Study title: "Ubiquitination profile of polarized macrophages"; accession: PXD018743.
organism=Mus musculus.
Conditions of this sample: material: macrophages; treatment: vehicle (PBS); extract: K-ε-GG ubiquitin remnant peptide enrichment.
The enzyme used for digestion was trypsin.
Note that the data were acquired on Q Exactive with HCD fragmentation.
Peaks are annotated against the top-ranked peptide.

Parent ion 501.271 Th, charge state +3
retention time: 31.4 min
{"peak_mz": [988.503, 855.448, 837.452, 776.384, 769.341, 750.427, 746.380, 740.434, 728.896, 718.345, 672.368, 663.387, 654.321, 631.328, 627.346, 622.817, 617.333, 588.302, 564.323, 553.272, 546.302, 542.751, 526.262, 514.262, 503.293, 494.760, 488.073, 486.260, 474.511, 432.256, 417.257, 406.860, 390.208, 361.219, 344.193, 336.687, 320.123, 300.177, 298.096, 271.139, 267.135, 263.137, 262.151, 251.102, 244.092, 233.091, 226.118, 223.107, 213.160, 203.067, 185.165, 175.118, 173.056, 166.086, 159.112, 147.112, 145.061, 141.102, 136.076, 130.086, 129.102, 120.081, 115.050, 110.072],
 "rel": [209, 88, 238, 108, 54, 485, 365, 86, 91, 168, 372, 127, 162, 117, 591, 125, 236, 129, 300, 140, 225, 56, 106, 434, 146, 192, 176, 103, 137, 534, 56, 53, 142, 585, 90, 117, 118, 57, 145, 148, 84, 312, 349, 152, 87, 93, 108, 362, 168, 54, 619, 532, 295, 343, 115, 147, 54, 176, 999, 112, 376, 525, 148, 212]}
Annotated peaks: y1 175.12 | y4 432.26 | y5 503.29 | y6 617.33 | y7 746.38 | y8 988.50 | y8++ 494.76 | b2 213.16 | y5-NH3 486.26 | a2 185.17
Ranked matches:
1) LVDSVK[GG]ENAGTVR	0.99
Mods: a diglycine remnant of ubiquitin on K6; Calculated mass: 1500.7896 Da; Explained intensity: 22%; Taxon: Mus musculus